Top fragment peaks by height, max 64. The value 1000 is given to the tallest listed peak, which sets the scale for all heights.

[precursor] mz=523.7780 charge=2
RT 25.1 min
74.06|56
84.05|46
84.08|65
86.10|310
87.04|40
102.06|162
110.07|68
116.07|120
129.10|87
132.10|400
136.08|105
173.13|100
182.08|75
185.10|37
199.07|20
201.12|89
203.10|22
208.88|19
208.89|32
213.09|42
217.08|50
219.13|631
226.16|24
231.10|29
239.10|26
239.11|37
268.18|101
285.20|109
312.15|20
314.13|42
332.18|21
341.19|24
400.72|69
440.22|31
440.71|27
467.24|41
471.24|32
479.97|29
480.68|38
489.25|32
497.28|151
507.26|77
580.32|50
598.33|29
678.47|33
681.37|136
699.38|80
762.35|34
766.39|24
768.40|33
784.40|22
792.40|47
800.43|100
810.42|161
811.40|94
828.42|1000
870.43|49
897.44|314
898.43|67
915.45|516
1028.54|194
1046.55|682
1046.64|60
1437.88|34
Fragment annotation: [(132.10, "y1 +L"), (219.13, "y2 +S"), (762.35, "y7"), (285.20, "b2 +KR"), (497.28, "b4 +PD"), (598.33, "b5 +T"), (699.38, "b6 +T"), (828.42, "b7 +E"), (915.45, "b8 +S"), (201.12, "y2-H2O"), (268.18, "b2-NH3"), (580.32, "b5-H2O"), (681.37, "b6-H2O"), (341.19, "b6-H2O(2+)"), (810.42, "b7-H2O"), (811.40, "b7-NH3"), (897.44, "b8-H2O"), (898.43, "b8-NH3"), (800.43, "a7"), (1046.55, "prec"), (199.07, "int(DT-H2O)"), (203.10, "int(TT)"), (213.09, "int(PD)"), (217.08, "int(DT)"), (231.10, "int(TE)"), (314.13, "int(PDT)"), (74.06, "immonium T"), (84.05, "immonium E-H2O"), (84.08, "immonium K-NH3"), (86.10, "immonium L/I"), (102.06, "immonium E")]
Top candidate: KRPDTTESL
Assignment confidence: 99%
PTMs: none
Elemental formula: C43H75N13O17
Mass error: +1.0 ppm
Explained intensity: 77%
Taxon: Homo sapiens

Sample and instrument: The sample under study is from Homo sapiens. Sample details: material: lung tumor tissue; clinical group: non-small cell lung carcinoma; extract: MHC class I immunoprecipitation (W6/32), eluted peptides. The analysis was done without digesting the sample with a protease. What were the spectra measured on? orbitrap.